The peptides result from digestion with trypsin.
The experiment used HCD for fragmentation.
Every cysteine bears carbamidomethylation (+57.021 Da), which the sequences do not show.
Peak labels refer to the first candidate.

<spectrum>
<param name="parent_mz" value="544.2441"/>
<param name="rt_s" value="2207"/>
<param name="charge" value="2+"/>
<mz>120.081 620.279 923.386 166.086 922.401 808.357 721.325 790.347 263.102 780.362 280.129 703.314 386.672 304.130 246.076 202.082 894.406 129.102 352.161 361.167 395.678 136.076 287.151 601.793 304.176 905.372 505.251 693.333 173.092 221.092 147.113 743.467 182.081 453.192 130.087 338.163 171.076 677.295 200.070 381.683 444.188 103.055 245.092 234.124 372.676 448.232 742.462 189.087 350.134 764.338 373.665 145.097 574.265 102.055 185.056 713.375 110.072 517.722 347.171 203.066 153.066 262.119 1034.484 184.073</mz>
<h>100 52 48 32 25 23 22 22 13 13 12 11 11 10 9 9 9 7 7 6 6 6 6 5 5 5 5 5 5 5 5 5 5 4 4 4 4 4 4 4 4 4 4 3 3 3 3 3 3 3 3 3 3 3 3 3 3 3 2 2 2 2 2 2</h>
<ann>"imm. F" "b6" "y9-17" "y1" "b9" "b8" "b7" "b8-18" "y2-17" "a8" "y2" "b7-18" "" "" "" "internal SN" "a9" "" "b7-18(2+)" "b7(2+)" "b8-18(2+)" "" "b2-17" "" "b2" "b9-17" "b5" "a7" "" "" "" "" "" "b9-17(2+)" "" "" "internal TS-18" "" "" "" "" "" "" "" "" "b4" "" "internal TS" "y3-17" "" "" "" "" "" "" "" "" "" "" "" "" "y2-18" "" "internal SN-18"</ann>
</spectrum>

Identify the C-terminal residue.
Phenylalanine (F).

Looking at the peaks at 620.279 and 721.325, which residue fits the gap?
The distance between the peaks is 101.046, which fits the residue mass of threonine (T), 101.048.

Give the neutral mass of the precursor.
1086.474 Da, where the mass equals 2 times (m/z − 1.00728).

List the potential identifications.
FRGSGDTSNF 99%

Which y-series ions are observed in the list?
y1 and y2.

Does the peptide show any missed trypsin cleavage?
Cleavage did not occur after R2; the total is 1.

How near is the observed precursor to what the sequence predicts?
Theoretical m/z = 544.2438, thus error = +0.6 ppm.

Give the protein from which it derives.
cAMP-dependent protein kinase catalytic subunit beta (PRKACB, P22694), residues 319 to 328.